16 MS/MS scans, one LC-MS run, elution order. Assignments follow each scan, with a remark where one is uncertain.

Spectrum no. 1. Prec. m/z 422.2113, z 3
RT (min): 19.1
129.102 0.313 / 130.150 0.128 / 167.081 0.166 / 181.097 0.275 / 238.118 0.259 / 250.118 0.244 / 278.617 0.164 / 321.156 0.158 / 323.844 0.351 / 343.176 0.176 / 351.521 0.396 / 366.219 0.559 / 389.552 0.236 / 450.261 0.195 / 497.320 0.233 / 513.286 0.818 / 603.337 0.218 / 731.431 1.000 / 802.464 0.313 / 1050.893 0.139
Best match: PT[+79.9663]SPAPHRPPK (prob. 0.50); alternatively PTS[+79.9663]PAPHRPPK (prob. 0.50)
Localization is not certain.
Ion assignments under the best match:
- y4, 497.320
- y6, 731.431
- y6++, 366.219
- y7, 802.464
- y8++, 450.261
- y1-H2O, 129.102
- b2-H3PO4, 181.097
- precursor-H3PO4+++, 389.552

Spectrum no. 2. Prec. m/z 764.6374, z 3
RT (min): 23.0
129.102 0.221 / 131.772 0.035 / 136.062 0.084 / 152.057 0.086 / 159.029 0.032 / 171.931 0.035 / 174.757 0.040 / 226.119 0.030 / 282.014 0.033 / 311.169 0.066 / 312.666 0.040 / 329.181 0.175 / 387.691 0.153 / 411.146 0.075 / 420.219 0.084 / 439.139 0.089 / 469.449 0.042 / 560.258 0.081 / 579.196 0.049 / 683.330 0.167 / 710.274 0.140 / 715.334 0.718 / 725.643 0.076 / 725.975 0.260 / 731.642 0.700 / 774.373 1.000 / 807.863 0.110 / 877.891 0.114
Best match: no peptide assigned

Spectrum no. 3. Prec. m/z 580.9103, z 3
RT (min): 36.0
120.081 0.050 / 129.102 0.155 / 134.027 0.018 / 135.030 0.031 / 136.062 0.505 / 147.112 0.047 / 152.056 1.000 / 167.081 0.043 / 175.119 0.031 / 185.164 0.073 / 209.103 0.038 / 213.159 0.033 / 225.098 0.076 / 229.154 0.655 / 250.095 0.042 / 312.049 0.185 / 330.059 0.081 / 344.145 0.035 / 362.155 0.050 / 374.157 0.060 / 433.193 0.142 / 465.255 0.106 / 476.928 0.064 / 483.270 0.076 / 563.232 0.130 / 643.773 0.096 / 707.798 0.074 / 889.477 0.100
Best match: SHHAPMS[+79.9663]PGSSGGGGQPL (prob. 0.60); alternatively SHHAPMSPGS[+79.9663]SGGGGQPL (prob. 0.15); alternatively SHHAPMSPGSS[+79.9663]GGGGQPL (prob. 0.15)
Localization is not certain.
Ion assignments under the best match:
- y2, 229.154
- b2, 225.098
- b3, 362.155
- b4, 433.193
- b3-H2O, 344.145
- b15-H3PO4++, 643.773
- b16-H3PO4++, 707.798

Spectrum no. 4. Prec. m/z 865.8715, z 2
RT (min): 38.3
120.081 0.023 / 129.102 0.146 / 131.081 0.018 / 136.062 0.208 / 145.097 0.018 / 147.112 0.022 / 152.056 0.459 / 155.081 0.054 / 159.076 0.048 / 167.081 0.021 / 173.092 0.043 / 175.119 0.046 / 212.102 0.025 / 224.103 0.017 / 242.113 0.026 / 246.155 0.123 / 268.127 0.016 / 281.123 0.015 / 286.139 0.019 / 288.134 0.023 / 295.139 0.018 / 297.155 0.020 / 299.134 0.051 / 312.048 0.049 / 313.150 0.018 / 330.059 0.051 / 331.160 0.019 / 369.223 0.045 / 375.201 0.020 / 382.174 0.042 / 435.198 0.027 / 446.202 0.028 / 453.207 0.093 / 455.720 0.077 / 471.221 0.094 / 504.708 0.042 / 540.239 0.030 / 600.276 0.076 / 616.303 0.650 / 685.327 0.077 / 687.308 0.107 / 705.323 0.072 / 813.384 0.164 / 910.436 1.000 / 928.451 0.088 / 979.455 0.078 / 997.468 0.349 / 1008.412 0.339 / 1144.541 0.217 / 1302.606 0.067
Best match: ATGTGTFSPGAS[+79.9663]PGSEAR (prob. 0.99)
Mass error: -1.4 ppm
Explained intensity: 68%
Termini: one end was not made by the enzyme
Residues whose order the peaks leave open: A1-T2, G3-T4, G5-S8, P9-S12, P13-S15
Ion assignments:
- y1, 175.119
- y2, 246.155
- y3, 375.201
- y6, 616.303
- y10, 1008.412
- y10++, 504.708
- b2, 173.092
- b4, 331.160
- y7-H3PO4, 685.327
- y9-H3PO4, 813.384
- y10-H3PO4, 910.436
- y10-H3PO4++, 455.720
- y11-H3PO4, 997.468
- y12-H3PO4, 1144.541
- y14-H3PO4, 1302.606
- b2-H2O, 155.081
- b3-H2O, 212.102
- b4-H2O, 313.150
- b6-H2O, 471.221
- b8-H2O, 705.323
- a2, 145.097
- int. TG-CO, 131.081
- int. TG, 159.076
- int. SPG-H2O, 224.103
- int. SPG, 242.113
- imm(F), 120.081

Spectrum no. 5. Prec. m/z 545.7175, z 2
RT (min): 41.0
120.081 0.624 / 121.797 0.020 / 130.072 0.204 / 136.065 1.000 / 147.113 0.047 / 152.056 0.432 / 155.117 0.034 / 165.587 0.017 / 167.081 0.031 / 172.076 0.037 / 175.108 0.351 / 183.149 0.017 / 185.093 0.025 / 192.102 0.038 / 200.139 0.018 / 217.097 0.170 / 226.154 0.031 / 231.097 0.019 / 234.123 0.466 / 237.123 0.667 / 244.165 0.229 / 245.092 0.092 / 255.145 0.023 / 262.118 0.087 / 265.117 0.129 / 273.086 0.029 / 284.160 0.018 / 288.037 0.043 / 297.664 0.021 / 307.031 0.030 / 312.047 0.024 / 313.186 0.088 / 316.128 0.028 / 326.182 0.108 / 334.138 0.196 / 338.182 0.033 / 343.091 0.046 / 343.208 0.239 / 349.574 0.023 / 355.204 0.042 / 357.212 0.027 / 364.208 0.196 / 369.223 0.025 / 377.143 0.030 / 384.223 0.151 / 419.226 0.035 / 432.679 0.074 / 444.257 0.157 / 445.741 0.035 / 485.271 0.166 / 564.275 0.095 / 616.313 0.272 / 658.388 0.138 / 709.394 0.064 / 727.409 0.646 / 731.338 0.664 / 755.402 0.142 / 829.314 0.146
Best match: NFDMTAS[+79.9663]PK (prob. 0.98)
Mass error: +0.2 ppm
Explained intensity: 35%
Termini: one end was not made by the enzyme
Residues whose order the peaks leave open: N1-F2, M4-S7
Ion assignments:
- y1, 147.113
- y2, 244.165
- y7, 829.314
- b2, 262.118
- b3, 377.143
- y2-H2O, 226.154
- y3-H3PO4, 313.186
- y4-H3PO4, 384.223
- y5-H3PO4, 485.271
- y6-H3PO4, 616.313
- y7-H3PO4, 731.338
- b2-NH3, 245.092
- a2, 234.123
- imm(F), 120.081

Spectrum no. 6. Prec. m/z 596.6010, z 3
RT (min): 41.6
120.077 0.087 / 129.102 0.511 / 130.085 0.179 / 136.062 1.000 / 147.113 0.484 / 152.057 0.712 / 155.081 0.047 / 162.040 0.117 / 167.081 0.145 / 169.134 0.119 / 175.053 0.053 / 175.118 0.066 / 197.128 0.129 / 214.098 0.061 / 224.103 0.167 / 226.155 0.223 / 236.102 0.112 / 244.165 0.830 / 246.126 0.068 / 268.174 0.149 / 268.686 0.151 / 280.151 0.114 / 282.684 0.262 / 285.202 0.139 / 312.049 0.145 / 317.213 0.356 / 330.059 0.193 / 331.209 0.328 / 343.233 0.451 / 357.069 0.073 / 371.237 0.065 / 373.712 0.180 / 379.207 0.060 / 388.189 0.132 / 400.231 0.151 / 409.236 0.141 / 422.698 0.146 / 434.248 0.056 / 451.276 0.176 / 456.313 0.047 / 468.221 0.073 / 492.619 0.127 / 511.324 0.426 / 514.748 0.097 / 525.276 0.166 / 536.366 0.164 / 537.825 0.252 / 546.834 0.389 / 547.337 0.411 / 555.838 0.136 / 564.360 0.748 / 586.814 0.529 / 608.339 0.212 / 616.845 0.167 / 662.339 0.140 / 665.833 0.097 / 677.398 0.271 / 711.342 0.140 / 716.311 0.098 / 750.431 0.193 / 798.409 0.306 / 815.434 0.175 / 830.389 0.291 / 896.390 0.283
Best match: KRPS[+79.9663]LPSS[+79.9663]PS[+79.9663]PGLPK (prob. 0.90); alternatively KRPS[+79.9663]LPS[+79.9663]SPS[+79.9663]PGLPK (prob. 0.05)
Localization is not certain.
Mass error: -0.5 ppm
Explained intensity: 36%
Residues whose order the peaks leave open: K1-R2, P3-L5, P6-S8, P9-S10, P11-L13
Ion assignments under the best match:
- y1, 147.113
- y2, 244.165
- y5, 511.324
- y7++, 388.189
- b2, 285.202
- b5, 662.339
- y1-H2O, 129.102
- y1-NH3, 130.085
- y2-H2O, 226.155
- y7-H3PO4, 677.398
- y8-H3PO4++, 422.698
- y10-H3PO4++, 514.748
- b2-NH3, 268.174
- b4-H3PO4, 451.276
- b5-H3PO4, 564.360
- b5-H3PO4++, 282.684
- b6-H3PO4++, 331.209

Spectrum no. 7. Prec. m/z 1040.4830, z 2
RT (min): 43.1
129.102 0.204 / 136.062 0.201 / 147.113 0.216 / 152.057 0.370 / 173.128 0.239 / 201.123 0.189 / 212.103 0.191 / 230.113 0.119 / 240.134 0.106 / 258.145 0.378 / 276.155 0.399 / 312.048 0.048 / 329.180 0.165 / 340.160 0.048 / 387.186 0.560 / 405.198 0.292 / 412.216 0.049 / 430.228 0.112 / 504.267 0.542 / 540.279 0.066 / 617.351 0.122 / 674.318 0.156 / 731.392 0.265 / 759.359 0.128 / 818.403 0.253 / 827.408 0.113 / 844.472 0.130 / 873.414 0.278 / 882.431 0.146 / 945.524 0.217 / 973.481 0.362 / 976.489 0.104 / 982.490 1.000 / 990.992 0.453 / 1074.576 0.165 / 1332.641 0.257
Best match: SLQTQGSS[+79.9663]HETLNIVEEK (prob. 0.55); alternatively SLQTQGS[+79.9663]SHETLNIVEEK (prob. 0.40)
Localization is not certain.
Ion assignments under the best match:
- y1, 147.113
- y2, 276.155
- y3, 405.198
- y4, 504.267
- y5, 617.351
- y6, 731.392
- y7, 844.472
- y8, 945.524
- y9, 1074.576
- b2, 201.123
- b3, 329.180
- b4, 430.228
- y1-H2O, 129.102
- y2-H2O, 258.145
- y3-H2O, 387.186
- y15-H3PO4++, 827.408
- b4-H2O, 412.216
- b5-H2O, 540.279
- a2, 173.128
- int. QT-H2O, 212.103
- int. QT, 230.113

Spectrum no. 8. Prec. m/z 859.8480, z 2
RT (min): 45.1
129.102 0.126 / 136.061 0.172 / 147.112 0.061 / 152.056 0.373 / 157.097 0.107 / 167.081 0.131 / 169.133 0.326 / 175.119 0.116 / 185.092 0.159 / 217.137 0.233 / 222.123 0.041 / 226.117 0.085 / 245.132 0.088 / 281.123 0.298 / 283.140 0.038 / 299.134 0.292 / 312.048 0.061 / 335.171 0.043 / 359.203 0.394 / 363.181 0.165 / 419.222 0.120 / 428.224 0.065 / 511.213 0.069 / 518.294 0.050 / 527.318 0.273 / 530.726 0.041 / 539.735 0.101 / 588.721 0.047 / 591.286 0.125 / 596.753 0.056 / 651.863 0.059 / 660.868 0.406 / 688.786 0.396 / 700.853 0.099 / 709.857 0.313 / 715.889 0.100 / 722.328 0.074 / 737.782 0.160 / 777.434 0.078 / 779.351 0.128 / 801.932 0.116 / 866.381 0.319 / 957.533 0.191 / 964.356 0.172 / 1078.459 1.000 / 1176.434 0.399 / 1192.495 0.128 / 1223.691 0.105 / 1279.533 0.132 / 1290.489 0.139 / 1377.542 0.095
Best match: LMPSNPDSGMYS[+79.9663]PSR (prob. 0.99)
Mass error: -1.5 ppm
Explained intensity: 56%
Termini: one end was not made by the enzyme
Residues whose order the peaks leave open: L1-M2, P3-S4, P6-D7, S8-S12, P13-S14
Ion assignments:
- y1, 175.119
- y3, 359.203
- y8, 964.356
- y10, 1176.434
- y10++, 588.721
- y11, 1290.489
- y13++, 737.782
- b2, 245.132
- y4-H3PO4, 428.224
- y5-H3PO4, 591.286
- y6-H3PO4, 722.328
- y7-H3PO4, 779.351
- y8-H3PO4, 866.381
- y10-H3PO4, 1078.459
- y10-H3PO4++, 539.735
- y11-H3PO4, 1192.495
- y11-H3PO4++, 596.753
- y12-H3PO4, 1279.533
- a2, 217.137
- int. PS-CO, 157.097
- int. PS-H2O, 167.081
- int. PS, 185.092
- int. PSN-H2O, 281.123
- int. PSN, 299.134
- int. PSNPD, 511.213

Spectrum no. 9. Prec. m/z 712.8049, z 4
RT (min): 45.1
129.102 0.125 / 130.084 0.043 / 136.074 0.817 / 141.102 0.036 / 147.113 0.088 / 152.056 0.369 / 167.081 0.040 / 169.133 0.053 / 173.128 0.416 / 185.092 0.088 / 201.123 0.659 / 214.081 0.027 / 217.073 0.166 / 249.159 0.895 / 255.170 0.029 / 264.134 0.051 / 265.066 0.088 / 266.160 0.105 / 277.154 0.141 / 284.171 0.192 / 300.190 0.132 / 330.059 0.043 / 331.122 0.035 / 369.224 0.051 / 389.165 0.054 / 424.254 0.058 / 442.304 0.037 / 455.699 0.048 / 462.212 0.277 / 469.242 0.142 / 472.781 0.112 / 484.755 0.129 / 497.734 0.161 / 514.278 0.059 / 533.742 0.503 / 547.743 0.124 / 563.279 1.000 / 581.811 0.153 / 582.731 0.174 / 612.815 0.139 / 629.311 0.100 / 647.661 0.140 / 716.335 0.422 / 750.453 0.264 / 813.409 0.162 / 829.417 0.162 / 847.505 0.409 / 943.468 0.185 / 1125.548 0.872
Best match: YISSGNSDNGKEDLES[+79.9663]ENLSDMVHK (prob. 0.30); alternatively YIS[+79.9663]SGNSDNGKEDLESENLSDMVHK (prob. 0.20); alternatively YISS[+79.9663]GNSDNGKEDLESENLSDMVHK (prob. 0.20); alternatively YISSGNS[+79.9663]DNGKEDLESENLSDMVHK (prob. 0.15)
Localization is not certain.
Ion assignments under the best match:
- y1, 147.113
- y2, 284.171
- y4, 514.278
- y5, 629.311
- y6, 716.335
- y7, 829.417
- y8, 943.468
- b2, 277.154
- y1-H2O, 129.102
- y1-NH3, 130.084
- y2-H2O, 266.160
- a2, 249.159
- imm(Y), 136.074

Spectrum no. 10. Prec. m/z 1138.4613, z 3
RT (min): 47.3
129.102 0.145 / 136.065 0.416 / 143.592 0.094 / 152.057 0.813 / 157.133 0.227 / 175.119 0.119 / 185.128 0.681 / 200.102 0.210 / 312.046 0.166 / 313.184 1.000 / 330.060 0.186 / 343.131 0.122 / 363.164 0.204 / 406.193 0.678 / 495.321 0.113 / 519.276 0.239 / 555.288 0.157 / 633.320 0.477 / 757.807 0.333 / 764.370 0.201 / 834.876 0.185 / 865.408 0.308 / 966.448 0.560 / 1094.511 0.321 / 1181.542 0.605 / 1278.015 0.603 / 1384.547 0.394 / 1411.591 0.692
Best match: LAQYADVT[+79.9663]DEEDEADEKDDSGATTMNIGSDK (prob. 0.90)
Mass error: -1.2 ppm
Explained intensity: 72%
Termini: one end was not made by the enzyme
Residues whose order the peaks leave open: L1-A2, Y4-D15, E16-K17, G21-A22, G28-K31
Ion assignments:
- y4, 406.193
- y5, 519.276
- y6, 633.320
- y7, 764.370
- y8, 865.408
- y9, 966.448
- y11, 1094.511
- y12, 1181.542
- y14, 1411.591
- y16++, 834.876
- b2, 185.128
- b3, 313.184
- y1-H2O, 129.102
- y24-H3PO4++, 1278.015
- a2, 157.133
- int. AQ, 200.102
- int. AQY, 363.164

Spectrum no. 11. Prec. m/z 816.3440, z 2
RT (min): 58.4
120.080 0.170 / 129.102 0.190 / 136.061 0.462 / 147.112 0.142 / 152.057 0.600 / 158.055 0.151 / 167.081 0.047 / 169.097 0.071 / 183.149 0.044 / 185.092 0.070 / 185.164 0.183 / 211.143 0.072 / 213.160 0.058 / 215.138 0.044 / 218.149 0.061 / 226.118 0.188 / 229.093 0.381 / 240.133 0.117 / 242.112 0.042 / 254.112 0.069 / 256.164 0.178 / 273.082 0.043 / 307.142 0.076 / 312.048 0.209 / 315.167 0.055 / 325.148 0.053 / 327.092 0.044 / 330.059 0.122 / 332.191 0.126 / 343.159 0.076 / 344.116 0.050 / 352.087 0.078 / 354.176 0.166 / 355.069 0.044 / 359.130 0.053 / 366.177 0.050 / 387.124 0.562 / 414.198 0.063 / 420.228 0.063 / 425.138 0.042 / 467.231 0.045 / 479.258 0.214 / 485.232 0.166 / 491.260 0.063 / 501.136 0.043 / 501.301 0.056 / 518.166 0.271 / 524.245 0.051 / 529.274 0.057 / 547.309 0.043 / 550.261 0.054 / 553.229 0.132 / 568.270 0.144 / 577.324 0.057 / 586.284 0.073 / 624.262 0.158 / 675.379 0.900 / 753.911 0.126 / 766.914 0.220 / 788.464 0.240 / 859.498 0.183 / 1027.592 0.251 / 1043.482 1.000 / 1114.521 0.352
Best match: [+43.0058]-DNNMAPYYEALC[+57.0215]K (prob. 0.80); alternatively something else (prob. 0.20)
Ion assignments:
- y1, 147.112
- y2, 307.142
- y3, 420.228
- y4, 491.260
- y8, 1043.482
- y9, 1114.521
- b2, 273.082
- b3, 387.124
- b4, 518.166
- y1-H2O, 129.102
- b4-NH3, 501.136
- a3, 359.130
- int. PYYE, 553.229
- int. PYYEA, 624.262

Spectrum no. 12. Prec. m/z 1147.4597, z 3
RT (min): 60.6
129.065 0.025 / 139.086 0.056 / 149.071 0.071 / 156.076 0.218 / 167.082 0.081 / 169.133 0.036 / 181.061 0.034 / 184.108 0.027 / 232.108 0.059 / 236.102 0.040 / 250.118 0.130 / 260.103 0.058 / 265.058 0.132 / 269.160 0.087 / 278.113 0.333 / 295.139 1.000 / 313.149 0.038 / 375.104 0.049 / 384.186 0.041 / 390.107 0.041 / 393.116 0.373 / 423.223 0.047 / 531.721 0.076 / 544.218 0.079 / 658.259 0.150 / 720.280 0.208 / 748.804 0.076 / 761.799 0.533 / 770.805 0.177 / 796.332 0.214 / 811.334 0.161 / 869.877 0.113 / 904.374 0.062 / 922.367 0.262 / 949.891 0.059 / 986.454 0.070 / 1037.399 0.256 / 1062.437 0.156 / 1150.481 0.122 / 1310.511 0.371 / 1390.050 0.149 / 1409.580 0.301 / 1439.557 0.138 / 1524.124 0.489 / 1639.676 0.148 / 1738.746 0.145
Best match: S[+79.9663]PQPPVEEEDEHFDDTVVC[+57.0215]LDTYNC[+57.0215]DLH (prob. 0.90)
Mass error: +1.1 ppm
Explained intensity: 56%
Termini: one end was not made by the enzyme
Residues whose order the peaks leave open: S1-P2, P4-E11, H12-V17, T22-Y23
Ion assignments:
- y1, 156.076
- y2, 269.160
- y3, 384.186
- y4, 544.218
- y5, 658.259
- y7, 922.367
- y8, 1037.399
- y9, 1150.481
- y10, 1310.511
- y11, 1409.580
- y17++, 1062.437
- b2, 265.058
- b3, 393.116
- b2-H3PO4, 167.082
- b3-H3PO4, 295.139
- b3-H2O, 375.104
- int. YN-CO, 250.118
- int. YN, 278.113
- int. NC[+57.0215]D, 390.107
- int. PPVE, 423.223

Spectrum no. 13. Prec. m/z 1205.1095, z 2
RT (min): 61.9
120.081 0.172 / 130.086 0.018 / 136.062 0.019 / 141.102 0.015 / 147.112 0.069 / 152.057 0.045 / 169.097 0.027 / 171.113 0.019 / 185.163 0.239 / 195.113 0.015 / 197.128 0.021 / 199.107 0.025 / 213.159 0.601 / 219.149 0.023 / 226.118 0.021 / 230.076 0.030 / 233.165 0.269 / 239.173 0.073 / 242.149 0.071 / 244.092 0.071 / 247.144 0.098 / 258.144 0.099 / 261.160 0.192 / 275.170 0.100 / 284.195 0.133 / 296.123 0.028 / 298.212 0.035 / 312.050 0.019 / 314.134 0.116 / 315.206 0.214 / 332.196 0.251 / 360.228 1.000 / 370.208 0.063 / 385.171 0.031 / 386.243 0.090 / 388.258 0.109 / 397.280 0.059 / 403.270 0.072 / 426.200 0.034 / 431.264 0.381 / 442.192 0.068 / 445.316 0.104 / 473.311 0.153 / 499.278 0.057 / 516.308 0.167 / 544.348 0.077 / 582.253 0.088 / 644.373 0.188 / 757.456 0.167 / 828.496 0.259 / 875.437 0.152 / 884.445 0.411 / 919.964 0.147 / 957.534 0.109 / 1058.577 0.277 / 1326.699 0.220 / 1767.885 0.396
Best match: IVFIAPTDQGT[+79.9663]QTEALQQLQK (prob. 0.90)
Mass error: +2.3 ppm
Explained intensity: 85%
Termini: one end was not made by the enzyme
Residues whose order the peaks leave open: I1-V2, P6-Q12
Ion assignments:
- y1, 147.112
- y2, 275.170
- y3, 388.258
- y4, 516.308
- y5, 644.373
- y6, 757.456
- y7, 828.496
- y8, 957.534
- y9, 1058.577
- b2, 213.159
- b3, 360.228
- b4, 473.311
- b5, 544.348
- y1-NH3, 130.086
- y2-NH3, 258.144
- y12-H3PO4, 1326.699
- y16-H3PO4, 1767.885
- y16-H3PO4++, 884.445
- y17-H3PO4++, 919.964
- a2, 185.163
- a4, 445.316
- int. AP-CO, 141.102
- int. AP, 169.097
- int. PT-CO, 171.113
- int. PT, 199.107
- int. VF-CO, 219.149
- int. FI-CO, 233.165
- int. LQ, 242.149
- int. DQ, 244.092
- int. VF, 247.144
- int. FI, 261.160
- int. PTD-H2O, 296.123
- int. PTD, 314.134
- int. FIA, 332.196
- int. LQQ, 370.208
- int. APTD, 385.171
- int. VFIA, 431.264
- int. PTDQ, 442.192
- imm(F), 120.081

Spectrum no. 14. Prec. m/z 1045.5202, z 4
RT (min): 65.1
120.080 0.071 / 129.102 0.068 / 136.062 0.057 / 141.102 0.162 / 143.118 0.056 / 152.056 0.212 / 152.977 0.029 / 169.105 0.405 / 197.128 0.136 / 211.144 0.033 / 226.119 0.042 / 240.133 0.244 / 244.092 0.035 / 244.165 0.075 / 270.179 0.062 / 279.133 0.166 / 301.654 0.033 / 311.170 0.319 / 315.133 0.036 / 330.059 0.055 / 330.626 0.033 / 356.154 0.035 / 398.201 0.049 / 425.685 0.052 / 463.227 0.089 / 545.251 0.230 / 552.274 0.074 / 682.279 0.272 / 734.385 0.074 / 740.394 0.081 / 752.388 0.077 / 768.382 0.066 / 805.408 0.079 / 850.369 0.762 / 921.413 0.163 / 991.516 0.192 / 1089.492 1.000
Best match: GLVM[+15.9949]QC[+57.0215]SQLLVKPISADQMFVSAPVNSTAPAAPAPSSS[+79.9663]PK isolated at M+1 (prob. 0.35); alternatively GLVM[+15.9949]QC[+57.0215]SQLLVKPISADQMFVSAPVNSTAPAAPAPSS[+79.9663]SPK isolated at M+1 (prob. 0.10); alternatively GLVMQC[+57.0215]SQLLVKPISADQM[+15.9949]FVSAPVNSTAPAAPAPS[+79.9663]SSPK isolated at M+1 (prob. 0.05); alternatively GLVM[+15.9949]QC[+57.0215]SQLLVKPISADQMFVSAPVNSTAPAAPAPS[+79.9663]SSPK isolated at M+1 (prob. 0.05); alternatively something else (prob. 0.45)
Localization is not certain.
Ion assignments under the best match:
- y2, 244.165
- y6, 682.279
- y8, 850.369
- y8++, 425.685
- y9, 921.413
- y11, 1089.492
- y11++, 545.251
- b3, 270.179
- y1-H2O, 129.102
- y8-H3PO4, 752.388
- y11-H3PO4, 991.516
- a2, 143.118
- int. PV, 197.128
- int. PI, 211.144
- int. APA, 240.133
- int. DQ, 244.092
- int. PVN, 311.170
- int. PVNS, 398.201
- imm(F), 120.080

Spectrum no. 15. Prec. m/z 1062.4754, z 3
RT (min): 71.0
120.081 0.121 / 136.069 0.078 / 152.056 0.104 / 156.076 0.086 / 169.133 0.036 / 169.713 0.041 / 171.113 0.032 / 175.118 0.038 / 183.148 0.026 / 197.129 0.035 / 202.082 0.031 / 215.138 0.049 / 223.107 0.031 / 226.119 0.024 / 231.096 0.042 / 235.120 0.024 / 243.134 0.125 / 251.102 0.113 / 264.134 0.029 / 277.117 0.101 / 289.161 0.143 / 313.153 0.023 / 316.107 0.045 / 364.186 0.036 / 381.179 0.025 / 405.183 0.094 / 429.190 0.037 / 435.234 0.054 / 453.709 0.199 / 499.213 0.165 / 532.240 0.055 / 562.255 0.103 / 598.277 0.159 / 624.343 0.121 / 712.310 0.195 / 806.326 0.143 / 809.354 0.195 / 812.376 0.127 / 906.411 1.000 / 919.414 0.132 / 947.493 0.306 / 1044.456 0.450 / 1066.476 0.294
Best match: SYIEGYVPSQADVAVFEAVSS[+79.9663]PPPADLC[+57.0215]H (prob. 0.55); alternatively SYIEGYVPSQADVAVFEAVS[+79.9663]SPPPADLC[+57.0215]H (prob. 0.30); alternatively something else (prob. 0.15)
Localization is not certain.
Ion assignments under the best match:
- y1, 156.076
- y2, 316.107
- y3, 429.190
- y6, 712.310
- y7, 809.354
- y7++, 405.183
- y8, 906.411
- y8++, 453.709
- b2, 251.102
- b3, 364.186
- b7, 812.376
- b5-H2O, 532.240
- a2, 223.107
- int. VP-CO, 169.133
- int. VA, 171.113
- int. VP, 197.129
- int. IE-CO, 215.138
- int. IE, 243.134
- int. FE, 277.117
- int. PPAD, 381.179
- int. PSQAD, 499.213
- int. PSQADV, 598.277
- imm(F), 120.081

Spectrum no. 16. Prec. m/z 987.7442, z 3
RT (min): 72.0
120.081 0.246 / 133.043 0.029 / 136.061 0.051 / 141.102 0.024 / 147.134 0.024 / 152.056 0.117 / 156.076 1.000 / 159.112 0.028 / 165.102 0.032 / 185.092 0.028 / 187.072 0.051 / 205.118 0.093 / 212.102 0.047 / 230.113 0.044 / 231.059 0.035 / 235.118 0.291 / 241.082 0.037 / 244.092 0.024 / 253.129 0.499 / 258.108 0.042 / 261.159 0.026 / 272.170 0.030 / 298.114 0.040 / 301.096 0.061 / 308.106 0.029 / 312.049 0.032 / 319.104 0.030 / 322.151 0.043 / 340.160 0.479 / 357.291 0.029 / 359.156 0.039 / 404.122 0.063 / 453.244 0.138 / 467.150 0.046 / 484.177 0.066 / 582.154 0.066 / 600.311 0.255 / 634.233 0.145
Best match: NNS[+79.9663]GEAGGAATQELFC[+57.0215]SAC[+57.0215]DQLFLSPH (prob. 0.85); alternatively something else (prob. 0.15)
Mass error: +0.0 ppm
Explained intensity: 83%
Termini: one end was not made by the enzyme
Residues whose order the peaks leave open: N1-E5, A6-L22
Ion assignments:
- y1, 156.076
- y2, 253.129
- y3, 340.160
- y4, 453.244
- y5, 600.311
- b5, 582.154
- y2-H2O, 235.118
- y3-H2O, 322.151
- b3-H3PO4, 298.114
- b5-H3PO4, 484.177
- int. SP, 185.092
- int. GE, 187.072
- int. TQ-H2O, 212.102
- int. TQ, 230.113
- int. DQ, 244.092
- int. QE, 258.108
- int. LF, 261.159
- int. C[+57.0215]SA-H2O, 301.096
- int. FC[+57.0215], 308.106
- int. C[+57.0215]SA, 319.104
- int. TQE, 359.156
- int. C[+57.0215]DQ, 404.122
- imm(F), 120.081
- imm(C(cam)), 133.043

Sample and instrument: Species of origin: Homo sapiens. Protease used: trypsin. Acquisition was done on Q Exactive Plus.